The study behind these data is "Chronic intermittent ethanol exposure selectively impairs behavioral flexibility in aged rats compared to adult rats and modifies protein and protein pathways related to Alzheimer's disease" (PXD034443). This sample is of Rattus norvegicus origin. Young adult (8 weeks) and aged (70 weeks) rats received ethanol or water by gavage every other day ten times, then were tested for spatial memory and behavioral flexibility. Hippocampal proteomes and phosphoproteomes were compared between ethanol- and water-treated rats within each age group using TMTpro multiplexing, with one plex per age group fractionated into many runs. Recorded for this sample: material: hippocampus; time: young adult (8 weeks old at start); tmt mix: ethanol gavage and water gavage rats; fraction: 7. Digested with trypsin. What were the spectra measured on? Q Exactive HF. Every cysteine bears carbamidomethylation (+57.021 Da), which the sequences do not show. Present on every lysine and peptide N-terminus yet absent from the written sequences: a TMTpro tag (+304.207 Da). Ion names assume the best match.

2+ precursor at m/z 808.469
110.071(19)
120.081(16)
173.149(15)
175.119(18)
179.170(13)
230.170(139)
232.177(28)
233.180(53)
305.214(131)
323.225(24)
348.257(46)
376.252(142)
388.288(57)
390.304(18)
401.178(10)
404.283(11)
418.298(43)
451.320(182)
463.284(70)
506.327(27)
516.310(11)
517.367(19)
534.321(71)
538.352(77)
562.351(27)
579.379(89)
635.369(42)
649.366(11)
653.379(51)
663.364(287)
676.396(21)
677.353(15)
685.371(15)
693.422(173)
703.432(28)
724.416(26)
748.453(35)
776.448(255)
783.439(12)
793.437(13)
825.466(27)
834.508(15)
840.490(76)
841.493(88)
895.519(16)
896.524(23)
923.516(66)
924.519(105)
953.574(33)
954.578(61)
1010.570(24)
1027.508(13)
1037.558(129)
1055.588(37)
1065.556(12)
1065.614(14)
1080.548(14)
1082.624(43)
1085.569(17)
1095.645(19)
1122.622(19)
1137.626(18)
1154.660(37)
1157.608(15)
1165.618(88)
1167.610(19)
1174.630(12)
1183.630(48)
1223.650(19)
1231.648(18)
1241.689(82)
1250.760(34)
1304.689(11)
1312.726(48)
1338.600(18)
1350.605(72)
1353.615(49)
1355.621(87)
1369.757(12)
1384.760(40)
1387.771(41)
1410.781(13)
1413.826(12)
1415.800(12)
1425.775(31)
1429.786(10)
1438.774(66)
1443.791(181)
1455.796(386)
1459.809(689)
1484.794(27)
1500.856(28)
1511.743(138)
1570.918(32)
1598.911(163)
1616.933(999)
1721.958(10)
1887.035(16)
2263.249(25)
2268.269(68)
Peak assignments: [(451.320, "y1 +K"), (579.379, "y2 +Q"), (693.422, "y3 +N"), (840.490, "y4 +F"), (953.574, "y5 +L"), (1082.624, "y6 +E"), (376.252, "b1 +A"), (463.284, "b2 +S"), (534.321, "b3 +A"), (663.364, "b4 +E"), (776.448, "b5 +L"), (923.516, "b6 +F"), (1037.558, "b7 +N"), (1165.618, "b8 +Q"), (562.351, "y2-NH3"), (676.396, "y3-NH3"), (1223.650, "y8-NH3"), (516.310, "b3-H2O"), (348.257, "a1"), (506.327, "a3"), (635.369, "a4"), (748.453, "a5"), (895.519, "a6"), (1137.626, "a8"), (120.081, "imm(F)"), (305.214, "tag ion")]
Top candidate: ASAELFNQK
Confidence in the match: high, 99%
Calculated monoisotopic mass: 1614.9227 Da
Precursor neutral mass: 1614.923 Da